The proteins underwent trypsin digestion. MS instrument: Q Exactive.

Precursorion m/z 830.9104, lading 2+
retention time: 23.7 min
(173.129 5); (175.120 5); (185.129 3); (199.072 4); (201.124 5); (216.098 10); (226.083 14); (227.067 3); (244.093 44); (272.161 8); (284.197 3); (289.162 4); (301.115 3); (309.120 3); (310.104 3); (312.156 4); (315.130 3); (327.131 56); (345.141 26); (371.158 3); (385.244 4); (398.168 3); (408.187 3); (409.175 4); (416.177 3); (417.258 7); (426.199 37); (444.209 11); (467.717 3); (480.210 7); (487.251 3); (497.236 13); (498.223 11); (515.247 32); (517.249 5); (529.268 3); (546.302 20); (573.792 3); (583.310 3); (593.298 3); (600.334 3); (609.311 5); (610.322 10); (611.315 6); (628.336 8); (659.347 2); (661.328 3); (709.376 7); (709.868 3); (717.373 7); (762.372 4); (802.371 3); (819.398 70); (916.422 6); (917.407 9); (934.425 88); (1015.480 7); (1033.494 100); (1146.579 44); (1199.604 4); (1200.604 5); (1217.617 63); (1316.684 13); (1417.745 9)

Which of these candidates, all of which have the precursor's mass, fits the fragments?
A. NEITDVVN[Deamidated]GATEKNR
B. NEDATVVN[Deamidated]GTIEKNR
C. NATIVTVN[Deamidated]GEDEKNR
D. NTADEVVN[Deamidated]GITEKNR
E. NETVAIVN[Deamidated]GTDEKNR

E, NETVAIVN[Deamidated]GTDEKNR. How many b and y ions match? 7 for A, 7 for B, 6 for C, 5 for D and 22 for E.

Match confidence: 0.99
Annotation:
int(TV-CO): 173.129
y1: 175.120
int(AI): 185.129
int(TV): 201.124
a2: 216.098
b2-H2O: 226.083
b2-NH3: 227.067
b2: 244.093
int(TVA): 272.161
int(VAI): 284.197
y2: 289.162
b3-H2O: 327.131
b3: 345.141
int(TVAI): 385.244
y3: 417.258
b4-H2O: 426.199
b4: 444.209
y8^2: 467.717
a5: 487.251
b5-H2O: 497.236
b5-NH3: 498.223
b5: 515.247
y9^2: 517.249
y4: 546.302
y10^2: 573.792
a6: 600.334
y11^2: 609.311
b6-H2O: 610.322
b6: 628.336
y5: 661.328
y13^2: 709.376
y6: 762.372
y7-NH3: 802.371
y7: 819.398
y8-H2O: 916.422
y8-NH3: 917.407
y8: 934.425
y9-H2O: 1015.480
y9: 1033.494
y10: 1146.579
y11-H2O: 1199.604
y11-H2O iso1: 1200.604
y11: 1217.617
y12: 1316.684